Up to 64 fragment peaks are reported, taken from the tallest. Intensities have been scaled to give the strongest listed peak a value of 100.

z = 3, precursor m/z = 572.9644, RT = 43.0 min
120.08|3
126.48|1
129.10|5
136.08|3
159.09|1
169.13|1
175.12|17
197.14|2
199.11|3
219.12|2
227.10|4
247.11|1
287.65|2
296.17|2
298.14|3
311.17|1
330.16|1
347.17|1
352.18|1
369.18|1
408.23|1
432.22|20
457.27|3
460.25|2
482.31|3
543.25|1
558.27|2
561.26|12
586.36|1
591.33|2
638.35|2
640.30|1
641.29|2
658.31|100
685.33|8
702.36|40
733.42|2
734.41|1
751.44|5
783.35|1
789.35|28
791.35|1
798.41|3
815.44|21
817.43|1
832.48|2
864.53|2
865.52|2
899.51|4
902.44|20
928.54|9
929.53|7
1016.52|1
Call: KAM(ox)LNQILMPEAADR
Match probability: 0.99
Alternative assignments: -
PTMs: oxidation on M3 | Formula: C72H125N21O23S2 | Theoretical neutral mass: 1715.8699 Da | Matched intensity: 83% | Source protein: Uncharacterized protein (SMACR_09066, A0A8S9A332) | Residues: 55-69 | Species: Sordaria macrospora | Measured neutral mass: 1715.871 Da | Order taken from the database: K1-M3, A12-D14
Ion assignments: 175.12: y1, 432.22: y4, 561.26: y5, 658.31: y6, 789.35: y7, 902.44: y8, 347.17: b3, 460.25: b4, 287.65: b5 2+, 702.36: b6, 815.44: b7, 408.23: b7 2+, 928.54: b8, 543.25: y5-H2O, 640.30: y6-H2O, 641.29: y6-NH3, 685.33: b6-NH3, 751.44: b7-CH4SO, 798.41: b7-NH3, 864.53: b8-CH4SO, 199.11: int(PE-CO), 227.10: int(PE), 298.14: int(PEA), 369.18: int(PEAA)

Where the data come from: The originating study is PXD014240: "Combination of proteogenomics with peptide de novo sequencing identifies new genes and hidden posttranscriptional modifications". Sample species: Sordaria macrospora. Sample conditions: strain: R19027 (wild type); genotype: wild type; genome: PRJNA391581; material: mycelium; time: 7 days; medium: BMM liquid medium; method: trypsin digestion, pH 8. Digest: trypsin.